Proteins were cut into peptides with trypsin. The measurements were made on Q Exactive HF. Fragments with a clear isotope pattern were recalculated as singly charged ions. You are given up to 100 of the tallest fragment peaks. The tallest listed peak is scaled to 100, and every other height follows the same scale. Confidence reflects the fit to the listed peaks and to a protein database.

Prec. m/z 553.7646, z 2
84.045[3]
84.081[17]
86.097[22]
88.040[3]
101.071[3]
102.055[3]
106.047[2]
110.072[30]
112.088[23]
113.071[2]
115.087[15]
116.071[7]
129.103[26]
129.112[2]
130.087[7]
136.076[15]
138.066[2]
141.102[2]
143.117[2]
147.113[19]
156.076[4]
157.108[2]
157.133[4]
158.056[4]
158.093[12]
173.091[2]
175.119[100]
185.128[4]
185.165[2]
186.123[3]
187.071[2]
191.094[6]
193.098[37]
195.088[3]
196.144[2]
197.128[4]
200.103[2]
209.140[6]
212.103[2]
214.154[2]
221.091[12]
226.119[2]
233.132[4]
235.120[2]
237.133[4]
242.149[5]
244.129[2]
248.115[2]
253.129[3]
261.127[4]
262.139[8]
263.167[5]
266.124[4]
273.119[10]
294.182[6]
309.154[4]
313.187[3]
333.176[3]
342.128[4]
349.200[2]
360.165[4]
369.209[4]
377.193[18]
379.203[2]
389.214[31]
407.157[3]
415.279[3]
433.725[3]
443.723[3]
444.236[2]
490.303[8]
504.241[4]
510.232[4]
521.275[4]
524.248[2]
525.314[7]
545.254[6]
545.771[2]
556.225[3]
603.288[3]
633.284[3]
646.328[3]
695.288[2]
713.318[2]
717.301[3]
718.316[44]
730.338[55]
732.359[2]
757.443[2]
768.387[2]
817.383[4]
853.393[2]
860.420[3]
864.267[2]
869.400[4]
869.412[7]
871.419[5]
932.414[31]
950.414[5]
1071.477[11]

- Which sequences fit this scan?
  GYRPEDVDR, 99%

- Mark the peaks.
  immonium E-H2O 84.045
immonium D 88.040
immonium E 102.055
immonium R-NH3 112.088
immonium R 129.112
immonium Y 136.076
y1-H2O 157.108
y1-NH3 158.093
y1 175.119
a2 193.098
b2 221.091
y2-NH3 273.119
int(PED) 342.128
a3 349.200
b3-NH3 360.165
b3 377.193
y3 389.214
y7++ 443.723
y4 504.241
parent-NH3++ 545.254
int(PEDVD) 556.225
b5 603.288
y5 633.284
b6 718.316
y6 730.338
b7 817.383
y7-NH3 869.412
b8 932.414

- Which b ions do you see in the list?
  b2, b3, b5, b6, b7 and b8.